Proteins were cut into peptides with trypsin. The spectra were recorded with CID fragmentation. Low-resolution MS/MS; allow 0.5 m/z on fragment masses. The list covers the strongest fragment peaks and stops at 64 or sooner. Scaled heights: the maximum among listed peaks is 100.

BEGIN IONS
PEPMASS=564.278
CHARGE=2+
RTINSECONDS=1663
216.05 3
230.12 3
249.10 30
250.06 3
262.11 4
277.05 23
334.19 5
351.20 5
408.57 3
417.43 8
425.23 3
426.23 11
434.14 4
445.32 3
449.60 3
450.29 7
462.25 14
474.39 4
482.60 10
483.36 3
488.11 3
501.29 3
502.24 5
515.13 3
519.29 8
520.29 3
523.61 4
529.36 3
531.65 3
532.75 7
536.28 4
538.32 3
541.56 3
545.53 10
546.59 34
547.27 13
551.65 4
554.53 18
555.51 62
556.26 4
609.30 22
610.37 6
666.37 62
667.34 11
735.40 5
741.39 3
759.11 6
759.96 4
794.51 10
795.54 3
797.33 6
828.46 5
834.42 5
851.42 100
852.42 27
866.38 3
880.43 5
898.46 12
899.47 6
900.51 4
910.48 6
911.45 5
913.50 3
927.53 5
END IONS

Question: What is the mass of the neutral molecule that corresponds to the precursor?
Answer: Using (m/z − 1.00728) × 2, the mass is 1126.541 Da.

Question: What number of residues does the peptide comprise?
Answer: It contains 10 residues.

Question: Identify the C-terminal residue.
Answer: Arginine, i.e. R.

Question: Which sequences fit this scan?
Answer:
- YLGQGPSYSR | near certain, 99%

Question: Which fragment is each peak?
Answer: 249.10 a2; 262.11 y2; 277.05 b2; 334.19 b3; 425.23 y3; 426.23 y8²⁺; 462.25 b4; 501.29 b5-H2O; 502.24 b5-NH3; 519.29 b5; 520.29 b5+i; 555.51 p-H2O²⁺; 609.30 y5; 610.37 y5+i; 666.37 y6; 667.34 y6+i; 794.51 y7; 795.54 y7+i; 834.42 y8-NH3; 851.42 y8; 852.42 y8+i; 866.38 b8

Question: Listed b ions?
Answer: b2, b3, b4, b5 and b8.